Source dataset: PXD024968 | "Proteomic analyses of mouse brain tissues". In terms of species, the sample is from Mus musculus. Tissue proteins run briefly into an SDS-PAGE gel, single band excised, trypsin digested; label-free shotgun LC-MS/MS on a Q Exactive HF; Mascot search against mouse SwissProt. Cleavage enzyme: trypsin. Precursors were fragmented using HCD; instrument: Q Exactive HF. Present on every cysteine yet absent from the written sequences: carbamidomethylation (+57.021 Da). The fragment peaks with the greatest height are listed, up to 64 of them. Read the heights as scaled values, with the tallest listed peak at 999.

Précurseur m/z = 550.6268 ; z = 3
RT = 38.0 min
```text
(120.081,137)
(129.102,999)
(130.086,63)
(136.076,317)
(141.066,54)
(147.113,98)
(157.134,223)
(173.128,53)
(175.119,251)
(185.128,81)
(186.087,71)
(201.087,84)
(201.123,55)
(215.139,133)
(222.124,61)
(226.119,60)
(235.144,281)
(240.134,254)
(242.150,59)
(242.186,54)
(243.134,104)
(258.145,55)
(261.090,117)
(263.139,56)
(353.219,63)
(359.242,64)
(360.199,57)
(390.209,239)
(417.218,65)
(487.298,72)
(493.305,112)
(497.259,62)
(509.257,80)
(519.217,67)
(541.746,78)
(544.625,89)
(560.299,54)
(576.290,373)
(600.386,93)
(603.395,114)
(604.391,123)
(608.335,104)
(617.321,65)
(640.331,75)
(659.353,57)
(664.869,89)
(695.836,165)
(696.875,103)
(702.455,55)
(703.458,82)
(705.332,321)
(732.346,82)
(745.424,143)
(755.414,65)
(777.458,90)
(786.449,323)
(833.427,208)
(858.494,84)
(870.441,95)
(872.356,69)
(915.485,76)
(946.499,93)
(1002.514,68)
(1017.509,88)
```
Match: EKIM(+15.99)SVIKEWGTGR
Chance of being right: 0.99
Modified residues: oxidation on M4; Elemental formula: C72H120N20O22S; Precursor error: -1.3 ppm; Share of listed intensity explained: 29%; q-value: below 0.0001; Observed mass: 1648.859 Da; Residues the ladder does not order: E1-K2, M4-V6, T12-G13
Annotated peaks: 576.29 y5 | 705.33 y6 | 240.13 b2-H2O | 175.12 y1 | 390.21 y4 | 833.43 y7 | 696.88 y12 2+ | 946.50 y8 | 664.87 y12-CH4SO 2+ | 544.63 precursor-H2O 3+ | 640.33 y11 2+ | 417.22 y7 2+ | 353.22 b3-H2O | 659.35 b11 2+ | 258.15 b2